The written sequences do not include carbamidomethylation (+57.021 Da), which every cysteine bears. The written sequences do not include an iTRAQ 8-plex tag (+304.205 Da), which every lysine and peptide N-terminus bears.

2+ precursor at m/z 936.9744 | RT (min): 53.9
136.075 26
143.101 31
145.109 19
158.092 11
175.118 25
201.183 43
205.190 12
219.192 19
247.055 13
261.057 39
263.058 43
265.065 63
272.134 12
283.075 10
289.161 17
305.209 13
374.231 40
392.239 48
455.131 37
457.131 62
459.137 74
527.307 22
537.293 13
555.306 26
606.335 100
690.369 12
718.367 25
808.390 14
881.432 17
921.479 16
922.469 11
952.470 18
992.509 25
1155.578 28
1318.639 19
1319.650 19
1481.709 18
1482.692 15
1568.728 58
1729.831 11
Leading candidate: SYYYAISDFAVGGR (confidence 99%)
Modifications: only the fixed ones | Chemical formula: C80[13C]7H125N20[15N]O25 | Calculated mass: 1871.9361 Da | Precursor mass error: -1.0 ppm | Bond coverage: 9 of 13 | Residues whose order the peaks leave open: S7-D8, F9-V11
Assignments:
175.12: y1 +R
289.16: y3 +GG
606.34: y6 +FAV
808.39: y8 +SD
921.48: y9 +I
992.51: y10 +A
1155.58: y11 +Y
1318.64: y12 +Y
1481.71: y13 +Y
392.24: b1 +S
555.31: b2 +Y
718.37: b3 +Y
881.43: b4 +Y
952.47: b5 +A
158.09: y1-NH3
272.13: y3-NH3
537.29: b2-H2O
527.31: a2
690.37: a3
136.08: immonium Y
305.21: tag ion
1319.65: y12 13C

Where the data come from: Protease used: trypsin. Instrument of acquisition: Q Exactive.